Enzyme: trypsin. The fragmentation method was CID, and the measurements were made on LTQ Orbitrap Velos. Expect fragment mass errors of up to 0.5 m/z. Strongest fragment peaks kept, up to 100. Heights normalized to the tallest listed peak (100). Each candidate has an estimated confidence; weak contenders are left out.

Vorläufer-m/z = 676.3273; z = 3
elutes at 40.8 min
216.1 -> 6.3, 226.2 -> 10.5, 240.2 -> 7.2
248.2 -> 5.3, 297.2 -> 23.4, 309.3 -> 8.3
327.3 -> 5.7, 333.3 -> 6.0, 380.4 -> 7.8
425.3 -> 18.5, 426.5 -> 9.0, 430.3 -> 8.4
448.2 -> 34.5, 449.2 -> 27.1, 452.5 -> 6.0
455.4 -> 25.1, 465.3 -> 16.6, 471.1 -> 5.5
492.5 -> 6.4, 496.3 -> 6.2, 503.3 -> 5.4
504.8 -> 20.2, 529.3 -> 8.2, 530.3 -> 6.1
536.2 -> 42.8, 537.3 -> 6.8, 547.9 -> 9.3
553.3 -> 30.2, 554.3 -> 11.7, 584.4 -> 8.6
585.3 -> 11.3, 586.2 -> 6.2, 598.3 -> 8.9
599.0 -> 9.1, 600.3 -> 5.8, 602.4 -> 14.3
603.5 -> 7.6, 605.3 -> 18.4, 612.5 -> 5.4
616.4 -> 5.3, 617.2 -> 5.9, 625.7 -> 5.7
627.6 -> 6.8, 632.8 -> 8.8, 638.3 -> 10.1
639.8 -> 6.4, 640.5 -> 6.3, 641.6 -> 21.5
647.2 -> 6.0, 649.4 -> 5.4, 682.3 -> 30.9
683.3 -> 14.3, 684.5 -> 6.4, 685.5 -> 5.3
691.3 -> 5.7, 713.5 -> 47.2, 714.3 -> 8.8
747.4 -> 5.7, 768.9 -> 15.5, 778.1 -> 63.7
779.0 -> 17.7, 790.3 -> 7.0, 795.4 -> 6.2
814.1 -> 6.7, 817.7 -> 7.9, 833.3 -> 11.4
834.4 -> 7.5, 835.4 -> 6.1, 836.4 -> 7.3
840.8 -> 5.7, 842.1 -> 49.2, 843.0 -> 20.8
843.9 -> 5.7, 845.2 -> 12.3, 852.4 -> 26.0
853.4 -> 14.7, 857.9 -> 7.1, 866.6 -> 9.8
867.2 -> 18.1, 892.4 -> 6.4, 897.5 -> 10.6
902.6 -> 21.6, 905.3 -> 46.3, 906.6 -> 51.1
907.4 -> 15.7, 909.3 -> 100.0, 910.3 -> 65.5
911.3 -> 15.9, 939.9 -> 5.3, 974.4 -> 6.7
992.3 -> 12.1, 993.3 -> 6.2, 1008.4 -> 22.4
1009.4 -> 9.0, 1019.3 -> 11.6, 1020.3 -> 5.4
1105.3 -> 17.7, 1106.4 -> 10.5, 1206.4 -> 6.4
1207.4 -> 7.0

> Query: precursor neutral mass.
2025.960 Da, i.e. (m/z − 1.00728) × 3.

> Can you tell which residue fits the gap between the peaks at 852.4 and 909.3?
The two peaks differ by 56.9; this matches glycine (G), residue mass 57.0.

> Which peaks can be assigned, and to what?
909.3 (y8); 910.3 (y8 iso1); 778.1 (y14 2+); 906.6 (y16 2+); 842.1 (y15 2+); 713.5 (y13 2+); 536.2 (y4-NH3); 682.3 (y5); 553.3 (y4); 852.4 (y7); 455.4 (y8 2+); 1008.4 (y9); 641.6 (y11 2+); 504.8 (y9 2+); 425.3 (y3); 768.9 (y14-H2O 2+); 853.4 (y7 iso1); 683.3 (y5 iso1); 602.4 (b5); 554.3 (y4 iso1); 1019.3 (b9); 833.3 (b8); 897.5 (y16-H2O 2+); 638.3 (y17 3+); 1009.4 (y9 iso1); 598.3 (y10 2+); 537.3 (y4-NH3 iso1); 892.4 (y8-NH3); 216.1 (b2); 795.4 (y6); 1020.3 (b9 iso1)

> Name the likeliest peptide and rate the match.
NTEKEGSSWVGGIEKYSR, high